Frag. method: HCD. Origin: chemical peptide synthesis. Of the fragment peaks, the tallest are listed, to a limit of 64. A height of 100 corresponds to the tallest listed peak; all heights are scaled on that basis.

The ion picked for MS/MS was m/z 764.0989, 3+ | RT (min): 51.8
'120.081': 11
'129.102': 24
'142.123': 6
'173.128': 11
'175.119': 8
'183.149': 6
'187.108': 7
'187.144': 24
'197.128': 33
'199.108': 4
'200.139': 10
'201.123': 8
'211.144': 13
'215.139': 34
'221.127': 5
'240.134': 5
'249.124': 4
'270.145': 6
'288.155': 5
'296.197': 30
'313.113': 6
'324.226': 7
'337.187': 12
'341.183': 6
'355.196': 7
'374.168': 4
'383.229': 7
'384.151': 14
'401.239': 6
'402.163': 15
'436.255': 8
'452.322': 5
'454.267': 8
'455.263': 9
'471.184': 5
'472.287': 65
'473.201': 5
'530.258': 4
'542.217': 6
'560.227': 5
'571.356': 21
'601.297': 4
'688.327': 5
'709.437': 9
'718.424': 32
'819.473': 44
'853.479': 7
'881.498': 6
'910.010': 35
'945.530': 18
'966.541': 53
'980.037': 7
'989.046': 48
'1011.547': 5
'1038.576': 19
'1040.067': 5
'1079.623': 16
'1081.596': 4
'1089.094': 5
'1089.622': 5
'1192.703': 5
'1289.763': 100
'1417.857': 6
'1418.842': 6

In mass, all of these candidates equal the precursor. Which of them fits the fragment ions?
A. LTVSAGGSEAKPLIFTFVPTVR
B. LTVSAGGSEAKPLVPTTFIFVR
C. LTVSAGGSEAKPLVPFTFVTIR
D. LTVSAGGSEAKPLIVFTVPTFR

Option A. b and y ions matched: 19 for A, 14 for B, 14 for C and 15 for D.

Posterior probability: 99%
Ions assigned: 1289.76 (y(11)); 472.29 (y(4)); 966.54 (y(8)); 989.05 (y(19)++); 819.47 (y(7)); 910.01 (b(18)++); 215.14 (b(2)); 197.13 (b(2)-H2O); 718.42 (y(6)); 296.20 (b(3)-H2O); 187.14 (a(2)); 571.36 (y(5)); 1038.58 (y(20)++); 945.53 (y(18)++); 1079.62 (y(9)); 211.14 (int(PL)); 120.08 (immonium F); 173.13 (int(TV-CO)); 200.14 (int(AK)); 455.26 (y(4)-NH3); 709.44 (y(12)++); 201.12 (int(TV)); 175.12 (y(1)); 454.27 (b(5)-H2O); 187.11 (int(VS)); 324.23 (int(PLI)); 980.04 (y(19)-H2O++); 383.23 (b(4)-H2O); 270.15 (int(TVS-H2O)); 881.50 (y(16)++); 1417.86 (y(12)); 183.15 (int(PL-CO)); 401.24 (b(4)); 288.16 (int(TVS)); 1192.70 (y(10)); 1089.09 (y(21)++); 452.32 (int(KPLI)); 221.13 (int(FT-CO)); 249.12 (int(FT)); 199.11 (int(PT))